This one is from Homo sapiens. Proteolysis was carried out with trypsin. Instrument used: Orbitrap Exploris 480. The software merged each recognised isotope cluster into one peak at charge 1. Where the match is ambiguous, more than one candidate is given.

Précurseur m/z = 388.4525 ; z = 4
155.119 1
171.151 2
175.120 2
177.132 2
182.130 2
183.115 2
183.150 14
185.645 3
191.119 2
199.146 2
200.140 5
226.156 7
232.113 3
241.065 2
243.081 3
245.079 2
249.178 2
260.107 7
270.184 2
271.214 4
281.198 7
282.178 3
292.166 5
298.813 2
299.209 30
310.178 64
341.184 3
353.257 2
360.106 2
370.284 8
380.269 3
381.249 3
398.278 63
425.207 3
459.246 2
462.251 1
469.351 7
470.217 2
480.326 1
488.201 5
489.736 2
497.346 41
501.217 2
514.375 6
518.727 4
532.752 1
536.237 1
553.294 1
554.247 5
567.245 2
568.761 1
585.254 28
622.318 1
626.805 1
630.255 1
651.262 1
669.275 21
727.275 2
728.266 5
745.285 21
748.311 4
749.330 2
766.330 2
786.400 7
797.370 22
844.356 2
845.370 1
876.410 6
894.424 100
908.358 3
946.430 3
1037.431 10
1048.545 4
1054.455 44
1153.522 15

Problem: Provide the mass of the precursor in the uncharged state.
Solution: 1549.781 Da [(m/z − 1.00728) × 4].

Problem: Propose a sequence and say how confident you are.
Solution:
* KAVVVC[Carbamidomethyl]PKDEDYK (prob. 0.99)

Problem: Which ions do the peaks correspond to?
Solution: int(VV-28) = 171.151, b2-18 = 182.130, b2-17 = 183.115, int(VV) = 199.146, b2 = 200.140, int(PK) = 226.156, int(VC[Carbamidomethyl]-28) = 232.113, int(DE) = 245.079, b5(2+) = 249.178, int(VC[Carbamidomethyl]) = 260.107, int(AVV) = 270.184, a3 = 271.214, b3-18 = 281.198, y2-18 = 292.166, y7(3+) = 298.813, b3 = 299.209, y2 = 310.178, int(PKD) = 341.184, int(DED) = 360.106, a4 = 370.284, b4-18 = 380.269, b4-17 = 381.249, b4 = 398.278, y3 = 425.207, a5 = 469.351, int(KDED) = 488.201, b5 = 497.346, int(C[Carbamidomethyl]PKD) = 501.217, y8-18(2+) = 518.727, y4-18 = 536.237, y4 = 554.247, int(PKDED) = 585.254, y10(2+) = 626.805, y5-18 = 651.262, y5 = 669.275, y6 = 797.370, y7-18 = 876.410, y7 = 894.424, y8-17 = 1037.431, y8 = 1054.455, y9 = 1153.522

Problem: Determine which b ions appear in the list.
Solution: b2, b3, b4 and b5.

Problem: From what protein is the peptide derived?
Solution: Heterogeneous nuclear ribonucleoprotein U (HNRNPU, Q00839), residues 602 to 614.

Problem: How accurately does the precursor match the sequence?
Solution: m/z calculated: 388.4525. Resulting error: -0.1 ppm.

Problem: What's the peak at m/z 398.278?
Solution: The peak at m/z 398.278 belongs to b4, i.e. the first 4 residues (KAVV), charge 1+.